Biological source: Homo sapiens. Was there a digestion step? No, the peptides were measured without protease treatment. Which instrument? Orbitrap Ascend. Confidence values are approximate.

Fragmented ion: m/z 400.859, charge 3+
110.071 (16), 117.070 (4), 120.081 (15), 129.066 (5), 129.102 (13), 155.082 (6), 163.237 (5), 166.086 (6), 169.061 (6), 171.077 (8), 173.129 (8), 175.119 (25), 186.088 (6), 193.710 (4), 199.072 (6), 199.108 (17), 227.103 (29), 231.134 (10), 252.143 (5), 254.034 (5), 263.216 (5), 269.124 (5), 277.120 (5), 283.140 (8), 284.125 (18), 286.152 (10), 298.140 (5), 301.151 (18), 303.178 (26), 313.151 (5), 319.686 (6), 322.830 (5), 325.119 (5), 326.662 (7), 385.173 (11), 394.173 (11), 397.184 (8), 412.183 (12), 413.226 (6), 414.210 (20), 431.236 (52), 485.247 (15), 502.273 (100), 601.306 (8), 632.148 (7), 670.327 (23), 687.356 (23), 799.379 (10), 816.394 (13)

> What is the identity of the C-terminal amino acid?
R, that is, arginine.

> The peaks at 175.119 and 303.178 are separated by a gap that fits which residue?
Between the peaks lies a gap of 128.059, matching glutamine (Q), for which the residue mass is 128.059.

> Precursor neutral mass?
Subtract 1.00728 from the m/z and multiply the result by 3: 1199.555 Da.

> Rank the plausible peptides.
1. ESAPEGQAQQR, 99%

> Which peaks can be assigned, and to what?
175.119 (y1); 303.178 (y2); 431.236 (y3); 502.273 (y4); 687.356 (y6); 816.394 (y7); 385.173 (b4); 286.152 (y2-NH3); 413.226 (y3-H2O); 414.210 (y3-NH3); 485.247 (y4-NH3); 670.327 (y6-NH3); 799.379 (y7-NH3); 199.072 (b2-H2O); 186.088 (int. GQ); 199.108 (int. PE-CO); 227.103 (int. PE); 284.125 (int. PEG); 298.140 (int. APE); 412.183 (int. PEGQ)

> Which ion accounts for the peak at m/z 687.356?
Peak m/z 687.356 -> y6: the last 6 residues (GQAQQR), charge 1+.

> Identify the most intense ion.
That peak, m/z 502.273, is y4: the last 4 residues (AQQR), charge 1+.